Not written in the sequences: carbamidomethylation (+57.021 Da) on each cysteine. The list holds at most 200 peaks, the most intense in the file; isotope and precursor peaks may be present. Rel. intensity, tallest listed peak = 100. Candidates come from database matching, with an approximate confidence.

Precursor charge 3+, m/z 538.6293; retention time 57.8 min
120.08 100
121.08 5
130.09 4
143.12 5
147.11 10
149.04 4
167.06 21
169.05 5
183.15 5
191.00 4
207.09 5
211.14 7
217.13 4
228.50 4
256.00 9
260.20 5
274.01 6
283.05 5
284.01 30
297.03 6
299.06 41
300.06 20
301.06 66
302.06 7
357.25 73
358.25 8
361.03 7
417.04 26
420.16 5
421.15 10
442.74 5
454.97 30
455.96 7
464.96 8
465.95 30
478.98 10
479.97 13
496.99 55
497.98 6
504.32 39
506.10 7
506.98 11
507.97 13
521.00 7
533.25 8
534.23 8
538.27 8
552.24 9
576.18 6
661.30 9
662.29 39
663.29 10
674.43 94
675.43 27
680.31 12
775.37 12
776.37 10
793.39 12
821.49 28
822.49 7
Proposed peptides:
1. EN(+0.98)GHLQLFGLFPLK (95%)
Mods: deamidation on N2
Elemental formula: C77H116N18O20
Calculated monoisotopic mass: 1612.8613 Da
Mass error: +2.9 ppm
Matched intensity: 51%
Source protein: Golgi-associated RAB2 interactor protein 5A (GARIN5A, Q6IPT2)
Protein positions: 172-185
Species: Homo sapiens
Measured neutral mass: 1612.866 Da
Stretches of unproven order: E1-L5, G9-L10
Ion assignments: 120.08 F immonium | 121.08 F immonium iso1 | 130.09 y1-NH3 | 147.11 y1 | 183.15 int PL-CO | 211.14 int PL | 260.20 y2 | 357.25 y3 | 358.25 y3 iso1 | 421.15 b4-H2O | 504.32 y4 | 534.23 b5-H2O | 552.24 b5 | 662.29 b6-H2O | 663.29 b6-H2O iso1 | 674.43 y6 | 675.43 y6 iso1 | 680.31 b6 | 775.37 b7-H2O | 776.37 b7-H2O iso1 | 793.39 b7 | 821.49 y7 | 822.49 y7 iso1

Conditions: Species of origin: Homo sapiens. Digestion was done with trypsin. Method used for fragmentation: HCD.